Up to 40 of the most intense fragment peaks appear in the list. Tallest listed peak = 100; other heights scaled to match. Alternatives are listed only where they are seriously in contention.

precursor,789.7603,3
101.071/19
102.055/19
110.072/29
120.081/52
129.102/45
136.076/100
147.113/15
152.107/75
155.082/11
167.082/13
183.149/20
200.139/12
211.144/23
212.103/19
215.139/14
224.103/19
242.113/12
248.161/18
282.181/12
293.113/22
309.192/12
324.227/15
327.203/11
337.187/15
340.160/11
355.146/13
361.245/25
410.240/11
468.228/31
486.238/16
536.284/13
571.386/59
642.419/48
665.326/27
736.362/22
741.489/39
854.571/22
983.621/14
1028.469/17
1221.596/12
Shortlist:
- GPSIMPGGQK[Crotonyl]EAYELVAPILTK 99%
Modified residues: crotonylation on K10 | Calculated monoisotopic mass: 2366.2556 Da | Bonds covered: 12 of 21 | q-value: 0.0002 | Protein match: 6-phosphogluconate dehydrogenase, decarboxylating (gnd, P00350) | Residues: 137-158
Peak labels: 136.076: immonium Y | 571.386: y5 | 642.419: y6 | 129.102: y1-18 | 741.489: y7 | 468.228: b5-18 | 665.326: PGGQK[Crotonyl]E internal | 361.245: y3 | 211.144: PI internal | 854.571: y8 | 293.113: YE internal | 183.149: PI-28 internal | 102.055: immonium E | 212.103: PGG internal | 224.103: b3-18 | 101.071: immonium Q | 248.161: y2 | 486.238: b5 | 337.187: b4-18 | 147.113: y1 | 324.227: PIL internal | 983.621: y9 | 215.139: LT internal | 536.284: PGGQK[Crotonyl] internal | 242.113: b3 | 282.181: API internal | 1221.596: b12 | 155.082: b2 | 340.160: PGGQ internal

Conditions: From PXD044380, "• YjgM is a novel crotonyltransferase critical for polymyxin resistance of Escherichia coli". The sample was obtained from Escherichia coli. Experimental condition: material: whole-cell protein; genotype: wild type; extract: crotonyl-lysine peptide enrichment. The proteins underwent trypsin digestion. Precursors were fragmented using HCD; instrument: Q Exactive.